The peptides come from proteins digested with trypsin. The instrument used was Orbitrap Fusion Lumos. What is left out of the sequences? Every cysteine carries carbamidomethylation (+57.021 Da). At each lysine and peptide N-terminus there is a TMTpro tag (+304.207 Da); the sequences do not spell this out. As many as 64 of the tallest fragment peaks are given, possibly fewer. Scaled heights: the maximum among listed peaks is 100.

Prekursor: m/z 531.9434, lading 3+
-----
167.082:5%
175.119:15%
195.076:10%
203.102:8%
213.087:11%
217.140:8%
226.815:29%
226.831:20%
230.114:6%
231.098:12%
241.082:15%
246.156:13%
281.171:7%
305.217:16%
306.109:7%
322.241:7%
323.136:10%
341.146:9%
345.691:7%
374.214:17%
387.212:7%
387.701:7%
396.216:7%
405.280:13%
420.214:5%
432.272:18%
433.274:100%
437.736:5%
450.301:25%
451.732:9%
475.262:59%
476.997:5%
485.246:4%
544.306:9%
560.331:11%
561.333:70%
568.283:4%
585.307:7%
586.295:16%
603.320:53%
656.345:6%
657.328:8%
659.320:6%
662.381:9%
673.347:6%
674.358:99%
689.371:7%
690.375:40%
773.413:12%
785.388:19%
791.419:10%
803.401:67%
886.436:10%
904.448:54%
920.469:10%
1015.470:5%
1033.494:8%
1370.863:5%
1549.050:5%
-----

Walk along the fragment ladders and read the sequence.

The precursor at m/z 531.9434, charge 3+, has a neutral mass of 1592.808 Da.

In the y series, reading runs from the C-terminus and begins at water plus a proton (19.018):
y1 175.119: +156.101 = R
y2 246.156: +71.037 = A
y3 374.214: +128.058 = Q
y4 475.262: +101.048 = T
y5 603.320: +128.058 = Q
y6 674.358: +71.038 = A
y7 803.401: +129.043 = E
y8 904.448: +101.047 = T
y9 1033.494: +129.046 = E
How far from the last y ion to MH+? 560.32 = a mass that would fit Q + Q, after taking off the terminal +304.21

Reading from the N-terminal end, the b series starts at a proton (1.007):
b1 433.274: +432.267 = Q with the terminal +304.21
b2 561.333: +128.059 = Q
b3 690.375: +129.042 = E
b4 791.419: +101.044 = T
b5 920.469: +129.050 = E

Sequence matched: QQETEAQTQAR (theoretical mass 1592.808 Da).

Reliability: 0.99
Identified fragments:
mz,ion
175.119,y1
203.102,int. ET-CO
213.087,int. ET-H2O
230.114,int. QT
231.098,int. ET
246.156,y2
305.217,intact tag
374.214,y3
405.280,a1
433.274,b1
475.262,y4
544.306,b2-NH3
561.333,b2
585.307,y5-H2O
586.295,y5-NH3
603.320,y5
656.345,y6-H2O
657.328,y6-NH3
662.381,a3
673.347,b3-NH3
674.358,y6
690.375,b3
773.413,b4-H2O
785.388,y7-H2O
791.419,b4
803.401,y7
886.436,y8-H2O
904.448,y8
920.469,b5
1033.494,y9